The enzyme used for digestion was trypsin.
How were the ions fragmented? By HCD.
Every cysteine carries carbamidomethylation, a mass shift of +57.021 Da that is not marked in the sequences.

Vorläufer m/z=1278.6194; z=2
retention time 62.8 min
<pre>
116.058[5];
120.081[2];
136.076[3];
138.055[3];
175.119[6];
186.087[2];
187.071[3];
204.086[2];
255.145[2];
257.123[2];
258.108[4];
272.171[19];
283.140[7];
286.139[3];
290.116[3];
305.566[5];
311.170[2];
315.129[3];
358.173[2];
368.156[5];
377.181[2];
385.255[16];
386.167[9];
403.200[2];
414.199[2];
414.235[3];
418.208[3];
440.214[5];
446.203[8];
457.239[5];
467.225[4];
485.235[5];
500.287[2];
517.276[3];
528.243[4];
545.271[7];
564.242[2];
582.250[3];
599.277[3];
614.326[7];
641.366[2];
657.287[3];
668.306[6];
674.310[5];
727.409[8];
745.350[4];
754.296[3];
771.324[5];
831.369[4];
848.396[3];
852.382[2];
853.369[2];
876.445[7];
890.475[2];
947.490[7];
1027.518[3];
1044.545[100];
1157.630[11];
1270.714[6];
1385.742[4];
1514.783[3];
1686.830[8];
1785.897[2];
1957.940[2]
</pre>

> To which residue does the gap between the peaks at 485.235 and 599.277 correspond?
Taking the difference yields 114.042, in agreement with asparagine (N), residue mass 114.043.

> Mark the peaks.
y1+ (175.119), y2+ (272.171), y3+ (385.255), y4+ (500.287), y5+ (614.326), y6+ (727.409), y7+ (890.475), y8+ (947.490), y9+ (1044.545), y10+ (1157.630), y11+ (1270.714), y12+ (1385.742), y13+ (1514.783), y15+ (1686.830), y16+ (1785.897), y18+ (1957.940), b4+ (257.123), b5+ (386.167), b6+ (485.235), b7+ (599.277), b9+ (771.324), y2-NH3+ (255.145), y9-NH3+ (1027.518), b5-H2O+ (368.156), b6-H2O+ (467.225), b7-NH3+ (582.250), b9-NH3+ (754.296), b10-H2O+ (852.382), b10-NH3+ (853.369), a5+ (358.173), a6+ (457.239), GAG internal (186.087), GE internal (187.071), AGE internal (258.108), GEV internal (286.139), GAGE internal (315.129), NDIP internal (440.214), PGYLN internal (545.271), immonium Y (136.076)

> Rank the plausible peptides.
1. AGAGEVNGDVGDEDLLPGYLNDIPR: confident

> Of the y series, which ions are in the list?
y1, y2, y3, y4, y5, y6, y7, y8, y9, y10, y11, y12, y13, y15, y16 and y18.

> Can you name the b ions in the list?
b4, b5, b6, b7 and b9.

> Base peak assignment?
m/z 1044.545 corresponds to y9+, i.e. the last 9 residues (PGYLNDIPR), charge 1+.

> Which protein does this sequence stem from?
Kelch-like protein 41 (Klhl41, A2AUC9), residues 273 to 297.